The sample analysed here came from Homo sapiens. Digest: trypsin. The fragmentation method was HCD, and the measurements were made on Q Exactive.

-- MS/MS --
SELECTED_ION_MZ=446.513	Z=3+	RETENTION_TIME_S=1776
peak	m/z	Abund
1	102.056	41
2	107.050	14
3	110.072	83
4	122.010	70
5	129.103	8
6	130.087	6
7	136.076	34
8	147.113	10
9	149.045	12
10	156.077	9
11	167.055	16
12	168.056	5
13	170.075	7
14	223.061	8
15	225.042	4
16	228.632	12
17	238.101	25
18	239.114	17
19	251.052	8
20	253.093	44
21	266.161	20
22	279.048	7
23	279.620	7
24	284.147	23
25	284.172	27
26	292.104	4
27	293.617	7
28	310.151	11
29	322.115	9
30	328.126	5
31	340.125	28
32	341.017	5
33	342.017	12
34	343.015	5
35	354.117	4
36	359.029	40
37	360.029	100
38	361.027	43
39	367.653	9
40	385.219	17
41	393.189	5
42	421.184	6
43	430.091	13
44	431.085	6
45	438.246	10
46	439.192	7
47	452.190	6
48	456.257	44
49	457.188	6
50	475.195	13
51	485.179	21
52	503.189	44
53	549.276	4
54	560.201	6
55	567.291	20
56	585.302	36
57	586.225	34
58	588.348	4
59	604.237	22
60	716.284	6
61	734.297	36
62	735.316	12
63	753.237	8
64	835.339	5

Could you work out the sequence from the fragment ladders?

Precursor at m/z 446.513 and 3+, hence neutral mass 1336.517 Da.

Reading from the C-terminal end, the y series starts at water plus a proton (19.018):
y1 147.113: +128.095 = K
y2 284.172: +137.059 = H
y3 385.219: +101.047 = T
y4 456.257: +71.038 = A
y5 585.302: +129.045 = E
y6 734.297: +148.995 = C(+45.99)
y7 835.339: +101.042 = T
What is left from the last y ion to MH+: 502.19 = a gap, not read here

The b series goes from the N-terminus, and its starting value is a proton (1.007):
b2 253.093: +252.086 = a mass that would fit D + H
b3 340.125: +87.032 = S
b4 503.189: +163.064 = Y
b5 604.237: +101.048 = T
b6 753.237: +149.000 = C(+45.99)

That gives [gap 252.086]SYTC[+45.9877]EATHK; these steps do not settle the rest.

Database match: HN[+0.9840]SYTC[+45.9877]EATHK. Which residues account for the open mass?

- HN[+0.9840]: calculated 252.086, observed 252.086
The peptide's calculated mass is 1336.518 Da.

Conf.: 98%
Peak labels: imm. E = 102.056; imm. H = 110.072; y1-H2O = 129.103; y1-NH3 = 130.087; imm. Y = 136.076; y1 = 147.113; y4(2+) = 228.632; int TH = 239.114; int TC[+45.9877] = 251.052; b2 = 253.093; y2-H2O = 266.161; int C[+45.9877]E = 279.048; y5-H2O(2+) = 284.147; y2 = 284.172; b5-H2O(2+) = 293.617; int ATH = 310.151; b3-H2O = 322.115; b3 = 340.125; y6(2+) = 367.653; y3 = 385.219; y4-H2O = 438.246; int EATH = 439.192; y4 = 456.257; a4 = 475.195; b4-H2O = 485.179; b4 = 503.189; y5-H2O = 567.291; y5 = 585.302; b5-H2O = 586.225; b5 = 604.237; y6-H2O = 716.284; y6 = 734.297; b6 = 753.237; y7 = 835.339